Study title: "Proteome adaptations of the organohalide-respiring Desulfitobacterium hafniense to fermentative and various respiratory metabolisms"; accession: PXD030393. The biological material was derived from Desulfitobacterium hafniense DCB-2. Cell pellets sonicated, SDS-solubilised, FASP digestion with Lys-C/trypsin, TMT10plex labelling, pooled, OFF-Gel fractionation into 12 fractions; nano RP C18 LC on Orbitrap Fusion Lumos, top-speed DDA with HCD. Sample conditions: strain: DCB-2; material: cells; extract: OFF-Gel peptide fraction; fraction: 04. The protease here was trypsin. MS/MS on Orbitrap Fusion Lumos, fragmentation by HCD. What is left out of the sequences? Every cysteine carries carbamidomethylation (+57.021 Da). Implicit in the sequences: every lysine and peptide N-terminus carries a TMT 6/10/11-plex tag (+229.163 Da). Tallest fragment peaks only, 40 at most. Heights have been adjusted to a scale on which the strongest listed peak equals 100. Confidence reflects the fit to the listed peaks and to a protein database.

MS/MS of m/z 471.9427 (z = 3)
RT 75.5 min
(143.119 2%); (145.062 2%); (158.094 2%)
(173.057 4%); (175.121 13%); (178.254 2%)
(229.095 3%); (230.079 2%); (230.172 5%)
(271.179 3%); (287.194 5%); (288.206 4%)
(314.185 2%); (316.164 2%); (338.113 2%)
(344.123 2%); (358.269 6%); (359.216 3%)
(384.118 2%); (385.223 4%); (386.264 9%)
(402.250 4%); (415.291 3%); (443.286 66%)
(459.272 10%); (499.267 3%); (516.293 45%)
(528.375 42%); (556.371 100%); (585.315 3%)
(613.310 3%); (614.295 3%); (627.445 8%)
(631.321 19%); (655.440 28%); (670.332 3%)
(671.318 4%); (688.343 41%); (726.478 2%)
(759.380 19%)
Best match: GVGLVAGN[Deamidated]GGNIR
Conf.: 0.99
PTMs: deamidation on N8 | Formula: C57[13C]4H105N18[15N]O19 | Theoretical neutral mass: 1412.7939 Da | Mass error: +8.8 ppm | Taxon: Desulfitobacterium hafniense | Residues the ladder does not order: none
Peak identities: 175.121 is y1 | 288.206 is y2 | 402.250 is y3 | 459.272 is y4 | 516.293 is y5 | 631.321 is y6 | 316.164 is y6++ | 688.343 is y7 | 759.380 is y8 | 287.194 is b1 | 386.264 is b2 | 443.286 is b3 | 556.371 is b4 | 655.440 is b5 | 726.478 is b6 | 158.094 is y1-NH3 | 271.179 is y2-NH3 | 385.223 is y3-NH3 | 499.267 is y5-NH3 | 614.295 is y6-NH3 | 671.318 is y7-NH3 | 358.269 is a2 | 415.291 is a3 | 528.375 is a4 | 627.445 is a5 | 145.062 is GN[Deamidated]-CO internal | 173.057 is GN[Deamidated] internal | 229.095 is GGN internal | 230.079 is GN[Deamidated]G internal | 344.123 is N[Deamidated]GGN internal | 230.172 is tag ion